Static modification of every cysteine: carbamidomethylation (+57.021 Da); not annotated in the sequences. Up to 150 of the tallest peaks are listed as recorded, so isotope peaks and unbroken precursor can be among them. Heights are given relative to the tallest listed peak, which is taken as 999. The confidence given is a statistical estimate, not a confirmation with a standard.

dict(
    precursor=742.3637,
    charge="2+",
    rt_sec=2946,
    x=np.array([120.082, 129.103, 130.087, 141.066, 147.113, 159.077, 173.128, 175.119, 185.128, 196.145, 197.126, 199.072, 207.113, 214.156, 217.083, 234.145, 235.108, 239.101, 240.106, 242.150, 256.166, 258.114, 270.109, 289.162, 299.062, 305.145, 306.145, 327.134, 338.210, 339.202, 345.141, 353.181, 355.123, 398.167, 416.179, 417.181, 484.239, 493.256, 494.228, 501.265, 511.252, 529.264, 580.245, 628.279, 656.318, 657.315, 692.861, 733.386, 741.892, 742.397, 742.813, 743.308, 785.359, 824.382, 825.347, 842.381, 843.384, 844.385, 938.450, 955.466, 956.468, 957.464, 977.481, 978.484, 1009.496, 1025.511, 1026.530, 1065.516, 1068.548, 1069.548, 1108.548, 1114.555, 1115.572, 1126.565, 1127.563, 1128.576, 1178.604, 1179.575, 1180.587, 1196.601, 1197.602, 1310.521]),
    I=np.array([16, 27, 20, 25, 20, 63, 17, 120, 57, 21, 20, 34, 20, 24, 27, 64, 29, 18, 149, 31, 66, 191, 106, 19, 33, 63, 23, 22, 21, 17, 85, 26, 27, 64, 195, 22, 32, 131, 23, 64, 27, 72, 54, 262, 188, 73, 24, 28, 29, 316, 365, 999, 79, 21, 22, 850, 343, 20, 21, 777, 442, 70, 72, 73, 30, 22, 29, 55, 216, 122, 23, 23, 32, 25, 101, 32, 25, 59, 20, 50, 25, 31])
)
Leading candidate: ASEQIIGEYGFNR (confident)
Mods: none
Molecular formula: C65H98N18O22
Theoretical neutral mass: 1482.7103 Da
Precursor mass error: +1.7 ppm
Bond coverage: 10 of 12
Species: Brucella abortus
Peak labels: [(842.381, "y7"), (955.466, "y8"), (956.468, "y8 13C"), (843.384, "y7 13C"), (1068.548, "y9"), (416.179, "b4"), (656.318, "y5"), (493.256, "y4"), (1069.548, "y9 13C"), (175.119, "y1"), (270.109, "b3-H2O"), (345.141, "internal SEQ"), (785.359, "y6"), (529.264, "b5"), (957.464, "y8 13C2"), (398.167, "b4-H2O"), (501.265, "a5"), (159.077, "b2"), (1179.575, "y10-NH3"), (1196.601, "y10"), (199.072, "internal SE-H2O"), (242.150, "internal QI"), (217.083, "internal SE"), (511.252, "b5-H2O"), (141.066, "b2-H2O"), (1197.602, "y10 13C"), (1178.604, "y10-H2O"), (214.156, "internal QI-CO"), (417.181, "b4 13C"), (825.347, "y7-NH3"), (327.134, "internal SEQ-H2O"), (1180.587, "y10-NH3 13C"), (844.385, "y7 13C2"), (289.162, "y2"), (120.082, "imm F")]

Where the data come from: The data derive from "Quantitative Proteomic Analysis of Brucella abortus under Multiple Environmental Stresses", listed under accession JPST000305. This one is from Brucella abortus. Conditions of this sample: strain: 104-M; material: cells. Protein cleavage by trypsin. These spectra were measured on Q Exactive.